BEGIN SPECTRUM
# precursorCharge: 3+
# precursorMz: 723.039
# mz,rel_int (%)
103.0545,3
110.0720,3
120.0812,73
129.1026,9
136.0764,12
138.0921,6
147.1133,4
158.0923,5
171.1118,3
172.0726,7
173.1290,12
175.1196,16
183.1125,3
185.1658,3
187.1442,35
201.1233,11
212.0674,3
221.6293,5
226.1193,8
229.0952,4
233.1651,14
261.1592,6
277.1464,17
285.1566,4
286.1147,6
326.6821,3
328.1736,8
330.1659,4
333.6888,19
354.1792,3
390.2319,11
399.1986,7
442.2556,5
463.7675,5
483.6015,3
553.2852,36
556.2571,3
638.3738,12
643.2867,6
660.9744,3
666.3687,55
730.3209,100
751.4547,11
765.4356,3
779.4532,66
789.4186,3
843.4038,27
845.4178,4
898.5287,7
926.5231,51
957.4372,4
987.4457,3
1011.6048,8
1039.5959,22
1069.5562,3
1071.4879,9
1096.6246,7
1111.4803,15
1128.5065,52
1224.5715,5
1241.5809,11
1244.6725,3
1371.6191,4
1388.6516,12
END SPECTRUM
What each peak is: no ion series assigned
ID: unidentified
Measured neutral mass: 2166.095 Da

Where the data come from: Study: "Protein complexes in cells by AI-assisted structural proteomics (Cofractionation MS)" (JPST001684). In terms of species, the sample is from Bacillus subtilis subsp. subtilis str. 168. Recorded for this sample: strain: 168. Protease used: trypsin. Instrument of acquisition: Q Exactive.